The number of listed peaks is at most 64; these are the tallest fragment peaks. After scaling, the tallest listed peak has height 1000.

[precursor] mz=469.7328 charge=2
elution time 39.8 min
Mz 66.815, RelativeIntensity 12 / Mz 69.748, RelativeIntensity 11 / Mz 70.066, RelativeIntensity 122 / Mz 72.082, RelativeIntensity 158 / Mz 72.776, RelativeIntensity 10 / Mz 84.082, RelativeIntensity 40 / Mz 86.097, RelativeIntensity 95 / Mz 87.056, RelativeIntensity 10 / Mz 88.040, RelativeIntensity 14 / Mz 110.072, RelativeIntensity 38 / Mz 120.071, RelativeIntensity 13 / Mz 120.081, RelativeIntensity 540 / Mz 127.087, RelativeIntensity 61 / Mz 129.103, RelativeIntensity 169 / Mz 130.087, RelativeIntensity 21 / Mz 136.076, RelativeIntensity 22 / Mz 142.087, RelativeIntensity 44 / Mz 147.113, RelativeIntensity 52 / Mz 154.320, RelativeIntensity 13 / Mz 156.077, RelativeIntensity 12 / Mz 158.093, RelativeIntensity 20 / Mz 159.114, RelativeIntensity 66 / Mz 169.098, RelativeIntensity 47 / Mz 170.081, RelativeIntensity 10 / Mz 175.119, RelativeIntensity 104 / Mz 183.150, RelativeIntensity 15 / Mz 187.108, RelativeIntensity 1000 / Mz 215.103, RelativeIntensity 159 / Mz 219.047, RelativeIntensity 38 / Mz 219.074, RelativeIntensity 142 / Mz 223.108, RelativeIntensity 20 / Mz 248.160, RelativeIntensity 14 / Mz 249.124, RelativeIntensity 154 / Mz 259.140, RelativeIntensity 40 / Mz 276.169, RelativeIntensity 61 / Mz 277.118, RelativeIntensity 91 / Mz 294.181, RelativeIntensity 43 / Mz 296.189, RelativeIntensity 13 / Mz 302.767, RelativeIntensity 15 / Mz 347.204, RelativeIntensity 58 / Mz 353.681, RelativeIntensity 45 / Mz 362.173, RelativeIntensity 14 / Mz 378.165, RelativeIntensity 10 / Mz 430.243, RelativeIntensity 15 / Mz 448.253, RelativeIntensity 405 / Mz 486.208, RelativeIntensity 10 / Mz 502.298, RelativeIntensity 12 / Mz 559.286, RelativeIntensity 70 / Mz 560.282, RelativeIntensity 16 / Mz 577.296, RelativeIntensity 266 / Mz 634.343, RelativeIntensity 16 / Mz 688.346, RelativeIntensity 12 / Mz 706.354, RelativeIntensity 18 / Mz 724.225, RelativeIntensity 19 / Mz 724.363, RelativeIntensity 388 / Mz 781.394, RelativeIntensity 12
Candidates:
  DVFETATR [very high, 99%]
PTMs: none
Chemical formula: C40H63N11O15
Theoretical neutral mass: 937.4505 Da
Precursor error: +0.6 ppm
Matched intensity: 74%
Backbone bonds with an ion: 6 of 7
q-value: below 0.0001
Source protein: Ras-like GTP-binding protein Rho1 (Rho1, P48148)
Position in protein: 169-176
Taxon: Drosophila melanogaster
Ion assignments:
175.119 y_1
276.169 y_2
347.204 y_3
448.253 y_4
577.296 y_5
724.363 y_6
215.103 b_2
362.173 b_3
158.093 y_1-NH3
259.140 y_2-NH3
430.243 y_4-H2O
559.286 y_5-H2O
706.354 y_6-H2O
353.681 y_6-H2O++
88.040 a_1
187.108 a_2
249.124 FE-CO internal
277.118 FE internal
378.165 FET internal
72.082 V immonium
120.081 F immonium

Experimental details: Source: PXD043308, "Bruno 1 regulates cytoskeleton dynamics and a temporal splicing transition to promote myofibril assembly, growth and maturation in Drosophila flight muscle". The sample material stems from Drosophila melanogaster. The enzyme used for digestion was trypsin. Acquisition: HCD on Q Exactive HF.